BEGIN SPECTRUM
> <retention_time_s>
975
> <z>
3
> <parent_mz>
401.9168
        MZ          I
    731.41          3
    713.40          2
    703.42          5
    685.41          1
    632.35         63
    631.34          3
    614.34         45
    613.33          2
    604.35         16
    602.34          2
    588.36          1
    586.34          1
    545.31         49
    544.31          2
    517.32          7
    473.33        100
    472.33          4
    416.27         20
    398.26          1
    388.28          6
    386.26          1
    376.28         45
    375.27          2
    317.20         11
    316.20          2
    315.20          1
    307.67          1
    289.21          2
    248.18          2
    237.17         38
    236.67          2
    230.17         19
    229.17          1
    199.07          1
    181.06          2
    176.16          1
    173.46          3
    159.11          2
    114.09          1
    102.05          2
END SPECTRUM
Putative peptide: (+229.16)-SVESVPK(+229.16)
Match probability: 99%
Elemental formula: C48[13C]8H96N10[15N]2O16
Explained intensity: 92%
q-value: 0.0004
Source protein: Alcohol dehydrogenase class-3 (ADH5, P11766)
Position in protein: 324-330
Protein's organism: Homo sapiens
Fragment annotation: 376.28 is y(1); 473.33 is y(2); 237.17 is y(2)²⁺; 317.20 is b(1); 416.27 is b(2); 545.31 is b(3); 632.35 is b(4); 731.41 is b(5); 398.26 is b(2)-H2O; 614.34 is b(4)-H2O; 713.40 is b(5)-H2O; 289.21 is a(1); 388.28 is a(2); 517.32 is a(3); 604.35 is a(4); 703.42 is a(5); 102.05 is imm(E); 230.17 is cleaved tag

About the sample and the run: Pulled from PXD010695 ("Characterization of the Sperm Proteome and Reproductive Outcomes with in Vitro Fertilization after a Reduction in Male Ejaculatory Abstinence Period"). Sample origin: Homo sapiens. Experimental condition: material: sperm from semen; clinical group: normal. Cleaved with trypsin. For these measurements the instrument was Orbitrap Fusion and fragmentation was done by HCD.